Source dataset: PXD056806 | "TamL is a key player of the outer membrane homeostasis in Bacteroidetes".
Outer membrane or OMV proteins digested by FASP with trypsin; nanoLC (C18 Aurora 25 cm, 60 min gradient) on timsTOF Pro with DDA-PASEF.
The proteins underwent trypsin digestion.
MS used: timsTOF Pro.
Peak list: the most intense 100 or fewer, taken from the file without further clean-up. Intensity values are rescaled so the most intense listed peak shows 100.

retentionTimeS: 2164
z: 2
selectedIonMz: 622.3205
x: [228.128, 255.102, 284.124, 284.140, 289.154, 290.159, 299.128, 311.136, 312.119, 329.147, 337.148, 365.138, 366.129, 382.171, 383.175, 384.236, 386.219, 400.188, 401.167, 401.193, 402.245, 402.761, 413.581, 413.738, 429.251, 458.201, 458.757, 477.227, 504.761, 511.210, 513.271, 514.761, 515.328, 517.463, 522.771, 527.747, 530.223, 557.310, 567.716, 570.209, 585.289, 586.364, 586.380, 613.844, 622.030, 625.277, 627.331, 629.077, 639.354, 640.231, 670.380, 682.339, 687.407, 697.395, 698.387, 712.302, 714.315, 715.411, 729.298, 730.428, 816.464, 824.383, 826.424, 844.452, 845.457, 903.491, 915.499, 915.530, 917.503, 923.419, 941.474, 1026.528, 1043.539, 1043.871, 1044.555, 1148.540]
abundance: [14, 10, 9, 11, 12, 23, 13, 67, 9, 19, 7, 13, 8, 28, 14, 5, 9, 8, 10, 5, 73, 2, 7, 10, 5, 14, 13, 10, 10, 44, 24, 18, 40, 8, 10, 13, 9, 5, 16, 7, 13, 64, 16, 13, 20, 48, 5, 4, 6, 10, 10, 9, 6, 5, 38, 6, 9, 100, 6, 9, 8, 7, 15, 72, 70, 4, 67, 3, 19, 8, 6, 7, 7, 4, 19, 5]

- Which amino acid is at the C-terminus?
  R = arginine.

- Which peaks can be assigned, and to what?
  b3-18 = 311.136; b3-17 = 312.119; b3 = 329.147; b4-18 = 382.171; b4-18 M+1 = 383.175; y3-18 = 384.236; b4 = 400.188; int AEEA = 401.167; y3 = 402.245; b5-18 = 511.210; y9-18^2+ = 513.271; y4 = 515.328; y5 = 586.364; y6-18 = 697.395; y6-17 = 698.387; y6 = 715.411; b7 = 729.298; b8-18 = 824.383; y7-18 = 826.424; y7 = 844.452; y7 M+1 = 845.457; y8 = 915.499; y9-17 = 1026.528; y9 = 1043.539

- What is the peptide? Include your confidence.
  EAQAEEALLNR
Probability correct: 0.99
Also possible: nothing close

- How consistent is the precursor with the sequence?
  Theoretical m/z = 622.3175, thus error = +4.8 ppm.

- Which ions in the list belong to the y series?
  y3, y4, y5, y6, y7, y8 and y9.